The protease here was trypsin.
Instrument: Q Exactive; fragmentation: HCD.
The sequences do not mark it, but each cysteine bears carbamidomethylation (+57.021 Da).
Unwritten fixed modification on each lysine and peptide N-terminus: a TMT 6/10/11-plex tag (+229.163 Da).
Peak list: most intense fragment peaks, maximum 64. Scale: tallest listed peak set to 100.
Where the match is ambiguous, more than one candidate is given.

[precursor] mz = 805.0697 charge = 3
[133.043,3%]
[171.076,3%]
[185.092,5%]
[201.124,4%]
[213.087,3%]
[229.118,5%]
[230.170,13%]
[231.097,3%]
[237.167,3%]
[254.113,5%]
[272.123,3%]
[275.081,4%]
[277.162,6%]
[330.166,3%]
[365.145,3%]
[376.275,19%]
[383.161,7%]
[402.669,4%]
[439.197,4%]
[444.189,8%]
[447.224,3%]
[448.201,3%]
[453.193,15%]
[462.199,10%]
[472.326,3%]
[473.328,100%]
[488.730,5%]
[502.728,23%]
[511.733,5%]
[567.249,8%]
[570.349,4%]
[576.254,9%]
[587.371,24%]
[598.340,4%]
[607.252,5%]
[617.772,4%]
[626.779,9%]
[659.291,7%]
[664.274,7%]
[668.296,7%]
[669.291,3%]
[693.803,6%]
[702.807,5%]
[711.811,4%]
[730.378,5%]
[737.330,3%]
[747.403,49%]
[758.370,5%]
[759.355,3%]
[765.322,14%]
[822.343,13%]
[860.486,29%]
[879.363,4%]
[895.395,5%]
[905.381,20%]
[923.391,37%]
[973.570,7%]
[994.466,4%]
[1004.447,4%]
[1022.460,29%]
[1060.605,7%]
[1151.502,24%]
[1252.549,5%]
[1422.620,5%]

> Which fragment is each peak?
* 376.275 = y1 +K
* 473.328 = y2 +P
* 237.167 = y2^2+
* 587.371 = y3 +N
* 747.403 = y4 +C
* 860.486 = y5 +L
* 973.570 = y6 +L
* 1060.605 = y7 +S
* 447.224 = b2 +GC
* 607.252 = b3 +C
* 664.274 = b4 +G
* 765.322 = b5 +T
* 822.343 = b6 +G
* 923.391 = b7 +T
* 1022.460 = b8 +V
* 1151.502 = b9 +E
* 1252.549 = b10 +T
* 570.349 = y3-NH3
* 730.378 = y4-NH3
* 905.381 = b7-H2O
* 1004.447 = b8-H2O
* 1422.620 = b12-H2O
* 737.330 = a5
* 895.395 = a7
* 994.466 = a8
* 201.124 = internal-TV
* 213.087 = internal-ET-H2O
* 229.118 = internal-VE
* 231.097 = internal-ET
* 275.081 = internal-CN
* 330.166 = internal-TVE
* 133.043 = imm(C(cam))
* 230.170 = cleaved tag

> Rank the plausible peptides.
GCCGTGTVETTSLLCNPK (99%)

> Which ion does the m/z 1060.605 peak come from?
m/z 1060.605 is y7: the last 7 residues (SLLCNPK), charge 1+.